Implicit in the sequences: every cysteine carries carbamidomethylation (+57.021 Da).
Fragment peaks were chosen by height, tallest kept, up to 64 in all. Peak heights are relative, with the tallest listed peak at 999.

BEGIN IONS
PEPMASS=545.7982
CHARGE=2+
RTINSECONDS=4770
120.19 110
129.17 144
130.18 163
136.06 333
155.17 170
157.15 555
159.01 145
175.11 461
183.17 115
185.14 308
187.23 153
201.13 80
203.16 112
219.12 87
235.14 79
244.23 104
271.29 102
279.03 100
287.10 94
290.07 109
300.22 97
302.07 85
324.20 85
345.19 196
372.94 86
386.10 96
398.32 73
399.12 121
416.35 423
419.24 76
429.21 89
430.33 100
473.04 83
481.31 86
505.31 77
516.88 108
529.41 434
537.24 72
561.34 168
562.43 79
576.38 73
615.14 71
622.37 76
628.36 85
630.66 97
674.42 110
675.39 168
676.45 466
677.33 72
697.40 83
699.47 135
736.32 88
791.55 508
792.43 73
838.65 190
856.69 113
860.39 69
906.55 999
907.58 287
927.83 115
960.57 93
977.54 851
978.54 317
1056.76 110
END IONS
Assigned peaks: 175.11: y1; 345.19: y3; 416.35: y4; 529.41: y5; 676.45: y6; 791.55: y7; 906.55: y8; 977.54: y9; 185.14: b2; 300.22: b3; 675.39: b6; 398.32: y4-H2O; 960.57: y9-NH3; 157.15: a2; 120.19: immonium F; 677.33: y6+i; 792.43: y7+i; 907.58: y8+i; 978.54: y9+i
What it could be:
- IADDFLAGLR 99%
Chemical formula: C49H79N13O15 | Share of listed intensity explained: 57% | Measured neutral mass: 1089.582 Da | Order not fixed by the main ion series: G8-L9

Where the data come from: The biological material was derived from Mycolicibacterium smegmatis. Conditions of this sample: material: whole cells; medium: Middlebrook 7H9; time: mid-exponential phase (OD600 0.8); genotype: wild type. The proteins underwent trypsin digestion. Spectrometer: Orbitrap Fusion. Fragments were measured at unit resolution, so match them within 0.5 m/z.